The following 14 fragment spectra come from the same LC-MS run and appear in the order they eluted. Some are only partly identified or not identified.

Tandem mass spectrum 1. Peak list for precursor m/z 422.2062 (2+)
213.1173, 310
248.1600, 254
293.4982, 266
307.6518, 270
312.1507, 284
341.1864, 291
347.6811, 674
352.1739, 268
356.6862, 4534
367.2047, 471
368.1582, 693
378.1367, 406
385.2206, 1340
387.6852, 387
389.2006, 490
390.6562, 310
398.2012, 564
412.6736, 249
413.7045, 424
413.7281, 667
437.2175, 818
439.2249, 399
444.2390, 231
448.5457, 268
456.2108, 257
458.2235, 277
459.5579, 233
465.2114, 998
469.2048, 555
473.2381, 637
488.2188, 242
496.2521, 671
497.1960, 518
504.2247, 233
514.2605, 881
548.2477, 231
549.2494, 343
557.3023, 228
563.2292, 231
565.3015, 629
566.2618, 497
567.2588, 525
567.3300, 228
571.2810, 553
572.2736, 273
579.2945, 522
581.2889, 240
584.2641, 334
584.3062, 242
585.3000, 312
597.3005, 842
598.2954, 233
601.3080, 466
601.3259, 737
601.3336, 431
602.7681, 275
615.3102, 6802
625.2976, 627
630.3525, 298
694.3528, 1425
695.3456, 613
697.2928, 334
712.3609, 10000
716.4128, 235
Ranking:
1) MPTEHTK (prob. 0.99)
Modified residues: none
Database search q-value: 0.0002
Fragment ions: y2 248.1600 | y6-H2O^2 347.6811 | y6^2 356.6862 | y3-H2O 367.2047 | int TEH 368.1582 | y3 385.2206 | int PTEH 465.2114 | int TEHT 469.2048 | y4-H2O 496.2521 | y4 514.2605 | y5-H2O 597.3005 | y5 615.3102 | y6-H2O 694.3528 | y6-NH3 695.3456 | b6 697.2928 | y6 712.3609

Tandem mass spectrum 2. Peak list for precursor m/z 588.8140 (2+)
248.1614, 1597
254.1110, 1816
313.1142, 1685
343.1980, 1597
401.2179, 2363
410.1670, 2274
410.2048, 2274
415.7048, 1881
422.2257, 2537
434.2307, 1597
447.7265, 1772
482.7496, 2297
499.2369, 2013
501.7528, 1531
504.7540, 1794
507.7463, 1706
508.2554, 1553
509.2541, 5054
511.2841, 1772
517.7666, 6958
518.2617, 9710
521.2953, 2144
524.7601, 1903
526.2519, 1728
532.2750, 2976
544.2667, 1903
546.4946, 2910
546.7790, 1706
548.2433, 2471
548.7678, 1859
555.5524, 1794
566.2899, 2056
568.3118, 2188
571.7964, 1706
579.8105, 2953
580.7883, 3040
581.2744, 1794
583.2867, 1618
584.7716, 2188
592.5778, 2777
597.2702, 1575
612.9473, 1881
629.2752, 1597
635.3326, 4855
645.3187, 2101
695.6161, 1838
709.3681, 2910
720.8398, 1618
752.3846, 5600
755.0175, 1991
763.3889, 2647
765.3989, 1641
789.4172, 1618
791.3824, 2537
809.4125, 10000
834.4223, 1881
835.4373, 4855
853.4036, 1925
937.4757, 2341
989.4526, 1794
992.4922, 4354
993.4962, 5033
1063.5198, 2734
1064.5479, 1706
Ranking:
1) IASAAQNVSTSK (prob. 0.99)
Modified residues: none
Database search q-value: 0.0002
Fragment ions: b4 343.1980 | y4 422.2257 | y5 521.2953 | y11^2 532.2750 | precursor-H2O^2 579.8105 | y6 635.3326 | y7 763.3889 | y8 834.4223 | y10 992.4922 | y10 M+1 993.4962 | y11 1063.5198

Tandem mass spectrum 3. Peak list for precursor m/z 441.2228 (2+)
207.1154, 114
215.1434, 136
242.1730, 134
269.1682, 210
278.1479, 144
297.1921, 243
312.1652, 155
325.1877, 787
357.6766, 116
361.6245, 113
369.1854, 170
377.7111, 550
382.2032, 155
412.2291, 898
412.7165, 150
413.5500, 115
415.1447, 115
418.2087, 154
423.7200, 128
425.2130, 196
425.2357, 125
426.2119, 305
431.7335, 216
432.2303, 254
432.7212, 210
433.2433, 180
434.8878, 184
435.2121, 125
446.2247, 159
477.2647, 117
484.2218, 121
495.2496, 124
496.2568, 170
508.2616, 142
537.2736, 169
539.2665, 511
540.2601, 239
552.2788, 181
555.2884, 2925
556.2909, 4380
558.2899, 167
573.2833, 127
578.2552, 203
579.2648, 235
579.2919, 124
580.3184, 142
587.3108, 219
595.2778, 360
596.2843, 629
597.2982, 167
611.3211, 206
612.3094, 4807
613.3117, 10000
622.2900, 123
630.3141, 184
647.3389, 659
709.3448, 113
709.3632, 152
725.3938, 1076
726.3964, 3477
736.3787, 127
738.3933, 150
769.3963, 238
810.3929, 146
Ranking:
1) AYDGTLNK (prob. 0.90)
Modified residues: none
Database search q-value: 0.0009
Fragment ions: a2 207.1154 | y6-NH3 630.3141 | y6 647.3389 | y7 810.3929

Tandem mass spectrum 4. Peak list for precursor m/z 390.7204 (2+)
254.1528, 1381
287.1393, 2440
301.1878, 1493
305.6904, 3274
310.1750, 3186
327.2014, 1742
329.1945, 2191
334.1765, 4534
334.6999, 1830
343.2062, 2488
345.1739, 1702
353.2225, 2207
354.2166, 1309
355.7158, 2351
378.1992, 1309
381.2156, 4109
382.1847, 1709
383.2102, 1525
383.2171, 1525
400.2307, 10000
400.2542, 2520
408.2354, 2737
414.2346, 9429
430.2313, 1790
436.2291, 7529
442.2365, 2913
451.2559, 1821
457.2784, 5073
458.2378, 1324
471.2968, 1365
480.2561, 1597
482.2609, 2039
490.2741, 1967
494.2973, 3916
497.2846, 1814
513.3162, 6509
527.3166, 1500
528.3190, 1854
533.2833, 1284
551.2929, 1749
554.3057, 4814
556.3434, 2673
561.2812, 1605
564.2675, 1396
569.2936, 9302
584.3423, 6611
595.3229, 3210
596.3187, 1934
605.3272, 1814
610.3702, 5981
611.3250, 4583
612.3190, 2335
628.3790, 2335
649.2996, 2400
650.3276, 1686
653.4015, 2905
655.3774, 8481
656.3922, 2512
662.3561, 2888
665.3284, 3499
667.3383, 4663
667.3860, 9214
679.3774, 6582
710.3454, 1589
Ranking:
1) TGQLAYK (prob. 0.90)
Modified residues: none
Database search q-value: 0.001
Fragment ions: b3 287.1393 | y2 310.1750 | y3 381.2156 | y4 494.2973 | y5-NH3 605.3272 | y6-NH3 662.3561 | y6 679.3774

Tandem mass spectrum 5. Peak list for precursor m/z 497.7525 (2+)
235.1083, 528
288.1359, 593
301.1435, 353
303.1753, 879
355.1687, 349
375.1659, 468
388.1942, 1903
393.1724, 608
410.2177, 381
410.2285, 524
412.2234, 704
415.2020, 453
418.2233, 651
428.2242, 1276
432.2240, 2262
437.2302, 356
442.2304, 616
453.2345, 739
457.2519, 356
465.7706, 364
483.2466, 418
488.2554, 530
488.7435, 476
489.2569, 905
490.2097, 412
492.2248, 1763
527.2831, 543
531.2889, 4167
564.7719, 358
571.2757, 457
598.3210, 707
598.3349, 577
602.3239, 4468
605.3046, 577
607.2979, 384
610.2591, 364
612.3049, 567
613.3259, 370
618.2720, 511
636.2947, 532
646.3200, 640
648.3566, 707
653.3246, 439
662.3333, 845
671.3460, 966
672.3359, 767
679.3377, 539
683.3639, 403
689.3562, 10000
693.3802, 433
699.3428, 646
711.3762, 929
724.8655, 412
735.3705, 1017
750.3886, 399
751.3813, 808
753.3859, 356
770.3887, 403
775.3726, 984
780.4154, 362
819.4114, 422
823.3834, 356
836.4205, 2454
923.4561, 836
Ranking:
1) ASFSAVEQR (prob. 0.99)
Modified residues: none
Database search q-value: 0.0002
Fragment ions: int SF 235.1083 | b3-H2O 288.1359 | y2 303.1753 | b4-H2O 375.1659 | b4 393.1724 | y3 432.2240 | y8-H2O^2 453.2345 | precursor-H2O^2 488.7435 | y4 531.2889 | y5 602.3239 | y6-H2O 671.3460 | y6-NH3 672.3359 | y6 689.3562 | y7-NH3 819.4114 | y7 836.4205 | y8 923.4561

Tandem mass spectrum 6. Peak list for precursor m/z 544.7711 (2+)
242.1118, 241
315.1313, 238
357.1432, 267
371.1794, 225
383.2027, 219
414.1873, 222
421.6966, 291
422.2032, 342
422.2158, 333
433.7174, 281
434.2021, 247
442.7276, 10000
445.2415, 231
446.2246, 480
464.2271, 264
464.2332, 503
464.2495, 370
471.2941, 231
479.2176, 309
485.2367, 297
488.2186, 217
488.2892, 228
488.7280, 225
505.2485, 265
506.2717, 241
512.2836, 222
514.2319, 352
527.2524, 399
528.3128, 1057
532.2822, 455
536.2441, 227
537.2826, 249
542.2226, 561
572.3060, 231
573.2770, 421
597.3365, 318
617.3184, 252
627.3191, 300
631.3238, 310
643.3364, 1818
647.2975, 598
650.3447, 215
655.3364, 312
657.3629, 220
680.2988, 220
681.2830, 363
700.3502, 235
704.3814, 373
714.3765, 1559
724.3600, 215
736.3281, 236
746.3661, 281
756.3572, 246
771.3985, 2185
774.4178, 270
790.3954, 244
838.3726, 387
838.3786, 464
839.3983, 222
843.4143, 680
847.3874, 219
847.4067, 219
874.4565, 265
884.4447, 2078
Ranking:
1) AENKENIDR (prob. 0.60)
Fragment ions: b3 315.1313 | y6 774.4178

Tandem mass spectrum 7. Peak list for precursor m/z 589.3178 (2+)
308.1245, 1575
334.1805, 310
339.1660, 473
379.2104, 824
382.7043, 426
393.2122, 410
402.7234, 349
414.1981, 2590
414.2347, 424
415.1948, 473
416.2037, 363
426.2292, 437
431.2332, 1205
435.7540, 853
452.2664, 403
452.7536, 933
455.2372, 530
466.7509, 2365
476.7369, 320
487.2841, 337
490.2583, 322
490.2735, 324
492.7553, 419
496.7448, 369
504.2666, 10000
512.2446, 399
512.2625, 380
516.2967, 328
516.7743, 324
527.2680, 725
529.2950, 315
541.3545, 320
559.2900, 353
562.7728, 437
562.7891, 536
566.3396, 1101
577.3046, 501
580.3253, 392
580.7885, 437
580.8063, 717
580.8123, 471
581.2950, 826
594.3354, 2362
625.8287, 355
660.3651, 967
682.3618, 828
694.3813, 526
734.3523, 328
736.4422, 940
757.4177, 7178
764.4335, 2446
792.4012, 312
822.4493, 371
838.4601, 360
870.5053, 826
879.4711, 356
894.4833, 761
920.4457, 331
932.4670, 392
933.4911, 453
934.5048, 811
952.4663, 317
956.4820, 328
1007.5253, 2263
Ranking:
1) SGYLPEDIKR (prob. 0.90)
Modified residues: none
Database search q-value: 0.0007
Fragment ions: b3 308.1245 | y6^2 379.2104 | y7^2 435.7540 | precursor-NH3^2 580.8063 | y5 660.3651 | y6 757.4177 | y7 870.5053

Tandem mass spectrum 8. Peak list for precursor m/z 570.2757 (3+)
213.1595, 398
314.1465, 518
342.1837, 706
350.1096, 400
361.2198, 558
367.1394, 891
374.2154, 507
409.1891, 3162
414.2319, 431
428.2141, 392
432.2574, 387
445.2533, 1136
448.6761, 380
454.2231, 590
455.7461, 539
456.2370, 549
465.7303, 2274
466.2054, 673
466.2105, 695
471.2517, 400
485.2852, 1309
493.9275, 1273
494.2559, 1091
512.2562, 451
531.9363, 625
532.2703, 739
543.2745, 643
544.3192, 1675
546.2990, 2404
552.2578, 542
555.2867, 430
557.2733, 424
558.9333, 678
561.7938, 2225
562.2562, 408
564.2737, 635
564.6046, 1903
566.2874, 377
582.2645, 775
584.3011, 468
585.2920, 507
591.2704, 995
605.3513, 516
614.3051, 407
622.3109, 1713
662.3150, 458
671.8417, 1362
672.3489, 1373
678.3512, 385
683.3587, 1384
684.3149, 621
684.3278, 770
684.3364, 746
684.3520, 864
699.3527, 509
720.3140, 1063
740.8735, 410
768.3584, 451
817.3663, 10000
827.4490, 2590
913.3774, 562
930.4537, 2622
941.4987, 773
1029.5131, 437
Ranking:
1) DNHVDFAGGIHNAVSR (prob. 0.99)
Modified residues: none
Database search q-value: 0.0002
Protein: Probable nicotinate-nucleotide pyrophosphorylase [carboxylating] (nadC, A0A5C6L4J6)
Species: Phocaeicola dorei
Fragment ions: y6^2 342.1837 | b3-NH3 350.1096 | y3 361.2198 | b3 367.1394 | y4 432.2574 | b9-NH3^2 448.6761 | y9^2 455.7461 | b4 466.2054 | y15^3 531.9363 | y15^3 M+1 532.2703 | y5 546.2990 | precursor-H2O^3 564.2737 | precursor-NH3^3 564.6046 | b11^2 582.2645 | y12^2 622.3109 | y13^2 671.8417 | y13^2 M+1 672.3489 | y6 683.3587 | b9 913.3774

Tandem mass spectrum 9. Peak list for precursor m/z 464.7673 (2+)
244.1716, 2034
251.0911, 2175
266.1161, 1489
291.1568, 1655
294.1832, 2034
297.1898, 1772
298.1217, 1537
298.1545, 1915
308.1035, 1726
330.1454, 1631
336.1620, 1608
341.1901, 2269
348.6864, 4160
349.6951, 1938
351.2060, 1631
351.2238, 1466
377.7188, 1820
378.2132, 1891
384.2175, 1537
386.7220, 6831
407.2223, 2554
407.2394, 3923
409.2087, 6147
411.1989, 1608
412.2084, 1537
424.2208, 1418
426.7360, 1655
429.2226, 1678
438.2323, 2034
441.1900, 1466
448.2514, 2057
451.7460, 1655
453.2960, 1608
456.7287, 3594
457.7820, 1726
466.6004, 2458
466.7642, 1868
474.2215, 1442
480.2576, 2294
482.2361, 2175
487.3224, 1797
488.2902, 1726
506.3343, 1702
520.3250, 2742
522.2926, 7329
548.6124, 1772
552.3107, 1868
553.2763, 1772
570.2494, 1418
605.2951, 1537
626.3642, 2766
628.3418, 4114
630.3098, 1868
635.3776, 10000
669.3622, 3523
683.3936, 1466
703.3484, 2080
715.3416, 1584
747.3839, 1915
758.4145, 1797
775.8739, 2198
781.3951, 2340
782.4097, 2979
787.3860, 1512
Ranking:
1) GVHILFDK (prob. 0.99)
Modified residues: none
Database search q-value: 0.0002
Protein: 2,3-bisphosphoglycerate-independent phosphoglycerate mutase (gpmI, A0A5C6L5T3)
Species: Phocaeicola dorei
Fragment ions: y6-H2O^2 377.7188 | y6^2 386.7220 | b4 407.2394 | y3 409.2087 | b5 520.3250 | y4 522.2926 | y5 635.3776

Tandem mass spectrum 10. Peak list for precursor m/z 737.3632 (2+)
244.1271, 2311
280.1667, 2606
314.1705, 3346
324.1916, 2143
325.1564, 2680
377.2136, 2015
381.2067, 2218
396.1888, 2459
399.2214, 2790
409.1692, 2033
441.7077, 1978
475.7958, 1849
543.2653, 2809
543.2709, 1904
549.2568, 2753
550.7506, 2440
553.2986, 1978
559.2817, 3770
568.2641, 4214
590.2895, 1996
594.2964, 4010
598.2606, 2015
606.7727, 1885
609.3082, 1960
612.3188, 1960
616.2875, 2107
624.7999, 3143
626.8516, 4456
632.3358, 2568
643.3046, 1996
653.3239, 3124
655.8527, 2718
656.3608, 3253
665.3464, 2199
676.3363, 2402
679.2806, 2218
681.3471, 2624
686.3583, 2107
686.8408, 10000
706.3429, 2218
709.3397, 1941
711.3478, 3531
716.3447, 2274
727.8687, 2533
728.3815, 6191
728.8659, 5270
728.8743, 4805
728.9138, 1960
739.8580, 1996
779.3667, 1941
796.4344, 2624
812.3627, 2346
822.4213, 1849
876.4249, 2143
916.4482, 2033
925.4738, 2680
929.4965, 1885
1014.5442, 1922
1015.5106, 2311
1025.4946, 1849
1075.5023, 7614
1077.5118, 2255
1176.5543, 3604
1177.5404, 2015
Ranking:
1) TPVTGSYIDYTTR (prob. 0.99)
Modified residues: none
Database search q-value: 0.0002
Fragment ions: b3-H2O 280.1667 | y3 377.2136 | b4-H2O 381.2067 | b4 399.2214 | int TGSY 409.1692 | b6 543.2709 | y12^2 686.8408 | b7 706.3429 | b9-H2O 916.4482 | y9 1075.5023 | y10 1176.5543

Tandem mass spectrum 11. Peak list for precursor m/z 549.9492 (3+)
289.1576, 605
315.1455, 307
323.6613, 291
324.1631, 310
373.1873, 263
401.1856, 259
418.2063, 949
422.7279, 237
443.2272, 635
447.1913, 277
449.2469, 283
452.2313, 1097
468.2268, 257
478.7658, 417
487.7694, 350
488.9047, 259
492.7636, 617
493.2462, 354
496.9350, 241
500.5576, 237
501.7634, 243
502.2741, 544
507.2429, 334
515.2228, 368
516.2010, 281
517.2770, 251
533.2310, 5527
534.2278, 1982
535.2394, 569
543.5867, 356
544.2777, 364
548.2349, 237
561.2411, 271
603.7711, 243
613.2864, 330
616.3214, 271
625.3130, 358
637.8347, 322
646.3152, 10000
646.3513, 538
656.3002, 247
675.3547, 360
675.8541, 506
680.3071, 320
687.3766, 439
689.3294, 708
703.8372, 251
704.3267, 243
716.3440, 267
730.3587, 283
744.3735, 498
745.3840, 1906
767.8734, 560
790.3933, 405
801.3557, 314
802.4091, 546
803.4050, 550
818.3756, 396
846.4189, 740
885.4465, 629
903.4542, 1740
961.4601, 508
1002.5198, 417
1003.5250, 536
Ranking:
1) SLNFIEQAVENDLR (prob. 0.60)
Fragment ions: y5-NH3^2 315.1455 | y5^2 323.6613 | y4 517.2770 | precursor-NH3^3 544.2777 | y5 646.3152 | y6 745.3840 | b8-H2O 885.4465 | b8 903.4542 | b9 1002.5198

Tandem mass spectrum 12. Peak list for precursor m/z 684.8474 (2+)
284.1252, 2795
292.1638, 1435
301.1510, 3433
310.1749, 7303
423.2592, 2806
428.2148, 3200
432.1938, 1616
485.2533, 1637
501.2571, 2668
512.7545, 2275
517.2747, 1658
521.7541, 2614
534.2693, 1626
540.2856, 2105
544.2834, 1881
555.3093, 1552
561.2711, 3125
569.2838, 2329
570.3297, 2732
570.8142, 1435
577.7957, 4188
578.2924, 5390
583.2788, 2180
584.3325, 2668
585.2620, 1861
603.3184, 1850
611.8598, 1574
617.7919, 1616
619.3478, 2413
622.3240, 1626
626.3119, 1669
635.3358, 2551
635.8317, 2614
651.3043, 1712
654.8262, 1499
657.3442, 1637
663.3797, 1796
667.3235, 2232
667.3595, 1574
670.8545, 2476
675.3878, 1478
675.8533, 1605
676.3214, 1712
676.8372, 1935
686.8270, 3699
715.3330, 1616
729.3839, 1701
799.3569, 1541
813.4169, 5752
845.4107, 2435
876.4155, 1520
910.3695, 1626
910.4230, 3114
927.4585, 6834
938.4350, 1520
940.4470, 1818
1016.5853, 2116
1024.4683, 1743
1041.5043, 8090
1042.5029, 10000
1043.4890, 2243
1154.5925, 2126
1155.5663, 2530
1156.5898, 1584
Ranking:
1) DVLNNQDFIYK (prob. 0.99)
Modified residues: none
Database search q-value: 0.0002
Fragment ions: y2-H2O 292.1638 | y2 310.1749 | y3 423.2592 | y9-NH3^2 569.2838 | y4 570.3297 | y9^2 577.7957 | y9^2 M+1 578.2924 | precursor-NH3^2 676.3214 | b7 799.3569 | y6 813.4169 | y7-NH3 910.4230 | y7 927.4585 | y8-NH3 1024.4683 | y8 1041.5043 | b9-NH3 1042.5029 | y9 1154.5925

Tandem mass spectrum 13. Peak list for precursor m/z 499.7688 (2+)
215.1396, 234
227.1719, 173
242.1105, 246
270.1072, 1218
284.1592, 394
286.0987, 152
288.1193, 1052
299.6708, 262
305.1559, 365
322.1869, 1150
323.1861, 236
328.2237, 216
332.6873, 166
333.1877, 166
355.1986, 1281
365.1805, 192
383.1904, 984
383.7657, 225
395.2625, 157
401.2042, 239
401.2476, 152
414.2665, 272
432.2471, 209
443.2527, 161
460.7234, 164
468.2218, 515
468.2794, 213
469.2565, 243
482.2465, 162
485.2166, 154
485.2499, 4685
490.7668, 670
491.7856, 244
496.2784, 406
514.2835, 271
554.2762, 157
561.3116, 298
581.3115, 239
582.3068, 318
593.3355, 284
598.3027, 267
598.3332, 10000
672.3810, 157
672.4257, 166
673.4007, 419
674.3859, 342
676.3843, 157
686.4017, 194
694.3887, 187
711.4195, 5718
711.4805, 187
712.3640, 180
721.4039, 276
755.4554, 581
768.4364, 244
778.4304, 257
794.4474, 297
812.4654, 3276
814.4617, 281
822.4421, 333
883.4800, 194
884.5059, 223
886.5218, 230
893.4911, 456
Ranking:
1) DATLLYFR (prob. 0.99)
Modified residues: none
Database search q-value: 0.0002
Fragment ions: int TL 215.1396 | b3-H2O 270.1072 | b3 288.1193 | y4^2 299.6708 | y2 322.1869 | int TLL 328.2237 | b4-H2O 383.1904 | b4 401.2042 | y3-NH3 468.2218 | y3 485.2499 | precursor-H2O^2 490.7668 | b5-H2O 496.2784 | b5 514.2835 | y4-NH3 581.3115 | y4 598.3332 | y5-NH3 694.3887 | y5 711.4195 | y6-H2O 794.4474 | y6 812.4654

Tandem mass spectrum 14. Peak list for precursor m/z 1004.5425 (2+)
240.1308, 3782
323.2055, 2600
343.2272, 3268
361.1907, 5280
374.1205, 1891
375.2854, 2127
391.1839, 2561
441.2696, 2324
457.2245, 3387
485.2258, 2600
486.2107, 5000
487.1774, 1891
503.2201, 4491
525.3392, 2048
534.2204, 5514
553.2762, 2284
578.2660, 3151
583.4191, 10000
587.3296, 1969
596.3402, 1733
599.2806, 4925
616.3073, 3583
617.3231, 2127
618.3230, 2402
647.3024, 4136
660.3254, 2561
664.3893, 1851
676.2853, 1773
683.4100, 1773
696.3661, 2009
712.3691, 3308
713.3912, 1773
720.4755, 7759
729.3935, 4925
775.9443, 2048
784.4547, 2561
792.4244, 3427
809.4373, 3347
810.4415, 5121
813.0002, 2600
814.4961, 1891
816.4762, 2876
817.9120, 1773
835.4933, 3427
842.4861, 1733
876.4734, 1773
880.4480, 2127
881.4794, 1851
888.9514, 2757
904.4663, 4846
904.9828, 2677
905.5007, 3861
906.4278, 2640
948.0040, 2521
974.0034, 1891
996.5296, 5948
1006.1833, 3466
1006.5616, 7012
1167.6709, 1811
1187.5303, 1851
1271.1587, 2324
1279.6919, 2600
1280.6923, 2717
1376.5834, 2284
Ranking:
1) LSGMNLIIDDTDHPLIIK (prob. 0.99)
Modified residues: none
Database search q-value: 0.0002
Fragment ions: b3-H2O 240.1308 | int IIDD 457.2245 | b5-H2O 485.2258 | b5-NH3 486.2107 | b5 503.2201 | y5 583.4191 | b6-NH3 599.2806 | b6 616.3073 | b7-NH3 712.3691 | y6 720.4755 | b7 729.3935 | y14^2 810.4415 | y7 835.4933 | b8 842.4861 | y17^2 948.0040 | y11 1279.6919 | y11 M+1 1280.6923

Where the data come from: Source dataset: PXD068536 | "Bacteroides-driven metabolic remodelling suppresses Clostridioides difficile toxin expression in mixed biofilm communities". The sample was taken from Phocaeicola dorei CL02T00C15. The study asks how Bacteroides species change Clostridioides difficile toxin expression in mixed biofilms. Proteomics compares Phocaeicola (Bacteroides) dorei biofilms grown alone with biofilms co-cultured with C. difficile, three biological replicates each. Digested with trypsin. Acquired on timsTOF Pro.